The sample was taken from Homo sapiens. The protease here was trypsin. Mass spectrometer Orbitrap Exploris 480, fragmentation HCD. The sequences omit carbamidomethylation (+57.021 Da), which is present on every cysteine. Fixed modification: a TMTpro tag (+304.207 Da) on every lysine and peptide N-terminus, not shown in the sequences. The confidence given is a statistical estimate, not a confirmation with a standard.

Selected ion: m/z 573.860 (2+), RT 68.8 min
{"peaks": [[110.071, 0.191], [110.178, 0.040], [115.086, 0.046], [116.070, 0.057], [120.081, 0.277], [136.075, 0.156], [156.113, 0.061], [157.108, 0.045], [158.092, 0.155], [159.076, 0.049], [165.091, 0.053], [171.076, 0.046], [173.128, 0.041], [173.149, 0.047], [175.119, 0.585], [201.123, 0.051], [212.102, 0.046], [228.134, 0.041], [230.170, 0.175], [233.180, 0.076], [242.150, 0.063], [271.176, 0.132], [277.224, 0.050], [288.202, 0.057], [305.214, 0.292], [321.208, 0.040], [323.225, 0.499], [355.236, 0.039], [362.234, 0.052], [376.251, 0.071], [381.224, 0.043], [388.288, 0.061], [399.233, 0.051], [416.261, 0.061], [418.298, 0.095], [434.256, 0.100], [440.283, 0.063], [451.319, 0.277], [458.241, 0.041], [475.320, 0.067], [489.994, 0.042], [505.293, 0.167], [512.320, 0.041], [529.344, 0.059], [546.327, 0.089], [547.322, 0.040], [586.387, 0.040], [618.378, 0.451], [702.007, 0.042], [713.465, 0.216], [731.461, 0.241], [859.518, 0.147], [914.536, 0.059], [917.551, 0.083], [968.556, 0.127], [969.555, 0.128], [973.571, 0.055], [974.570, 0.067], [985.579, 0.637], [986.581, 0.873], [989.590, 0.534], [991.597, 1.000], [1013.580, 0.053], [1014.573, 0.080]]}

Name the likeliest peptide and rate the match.
- EALIQLR (99%)

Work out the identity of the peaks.
175.119,y1
618.378,b3
305.214,tag ion
731.461,b4
713.465,y6
505.293,b2
158.092,y1-NH3
859.518,b5
271.176,y2-NH3
434.256,b1
416.261,y3
529.344,y4
288.202,y2
399.233,y3-NH3
157.108,y1-H2O
512.320,y4-NH3
355.236,internal LIQ

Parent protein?
Neutrophil cytosol factor 2 (NCF2, P19878), residues 96 to 102 (not unique: other genes encoding it, 1).

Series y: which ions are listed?
y1, y2, y3, y4 and y6.

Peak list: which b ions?
b1, b2, b3, b4 and b5.

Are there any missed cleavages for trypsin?
The peptide contains none.